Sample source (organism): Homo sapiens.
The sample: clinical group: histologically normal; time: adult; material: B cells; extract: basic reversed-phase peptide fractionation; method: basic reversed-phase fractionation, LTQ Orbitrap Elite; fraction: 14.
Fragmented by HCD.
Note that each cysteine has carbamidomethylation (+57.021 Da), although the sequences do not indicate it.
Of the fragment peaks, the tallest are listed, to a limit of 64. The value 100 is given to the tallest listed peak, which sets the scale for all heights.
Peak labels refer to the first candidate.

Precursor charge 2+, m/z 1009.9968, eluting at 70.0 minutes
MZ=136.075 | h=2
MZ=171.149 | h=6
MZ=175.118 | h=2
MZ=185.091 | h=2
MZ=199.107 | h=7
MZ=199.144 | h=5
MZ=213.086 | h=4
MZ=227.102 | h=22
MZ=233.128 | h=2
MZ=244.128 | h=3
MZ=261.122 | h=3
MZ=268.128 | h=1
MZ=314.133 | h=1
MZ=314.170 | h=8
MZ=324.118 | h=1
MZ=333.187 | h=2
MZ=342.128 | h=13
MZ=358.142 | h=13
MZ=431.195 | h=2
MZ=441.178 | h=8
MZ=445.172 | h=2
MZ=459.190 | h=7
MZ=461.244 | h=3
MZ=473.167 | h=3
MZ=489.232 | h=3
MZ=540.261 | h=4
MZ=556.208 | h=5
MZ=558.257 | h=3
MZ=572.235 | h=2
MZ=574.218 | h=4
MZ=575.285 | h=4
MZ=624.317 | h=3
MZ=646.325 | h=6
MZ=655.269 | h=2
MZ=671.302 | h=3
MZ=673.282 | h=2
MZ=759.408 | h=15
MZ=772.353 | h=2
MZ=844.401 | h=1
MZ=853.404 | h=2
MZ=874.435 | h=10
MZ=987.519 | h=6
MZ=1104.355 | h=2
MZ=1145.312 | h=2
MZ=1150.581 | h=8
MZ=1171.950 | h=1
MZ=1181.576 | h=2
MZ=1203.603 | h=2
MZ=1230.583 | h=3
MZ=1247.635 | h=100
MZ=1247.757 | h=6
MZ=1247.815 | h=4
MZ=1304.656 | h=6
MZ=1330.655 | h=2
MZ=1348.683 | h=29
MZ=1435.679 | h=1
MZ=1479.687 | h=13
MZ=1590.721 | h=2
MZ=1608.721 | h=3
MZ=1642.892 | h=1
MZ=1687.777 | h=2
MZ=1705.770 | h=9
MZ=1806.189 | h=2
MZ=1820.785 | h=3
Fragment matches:
175.118 → y1 +R
333.187 → y3 +TG
461.244 → y4 +Q
575.285 → y5 +N
646.325 → y6 +A
759.408 → y7 +I
874.435 → y8 +D
987.519 → y9 +L
1150.581 → y10 +Y
1247.635 → y11 +P
624.317 → y11++
1348.683 → y12 +T
853.404 → y15++ +PEM
199.144 → b2 +VV
314.170 → b3 +D
540.261 → b5 +PE
671.302 → b6 +M
772.353 → b7 +T
558.257 → y5-NH3
844.401 → y15-H2O++
171.149 → a2
185.091 → int. DP-CO
199.107 → int. TP
213.086 → int. DP
227.102 → int. PE
233.128 → int. PY-CO
261.122 → int. PY
324.118 → int. DPE-H2O
342.128 → int. DPE
358.142 → int. PEM
459.190 → int. PEMT
473.167 → int. DPEM
489.232 → int. PYLD
136.075 → imm Y
Proposed peptide: VVDPEMTPYLDIANQTGR
Confidence in the match: firm
Lower-ranked matches: n/a
Precursor mass error: +0.6 ppm | Cleavages seen: 14 of 17 | Residues whose order the peaks leave open: P4-E5, T16-G17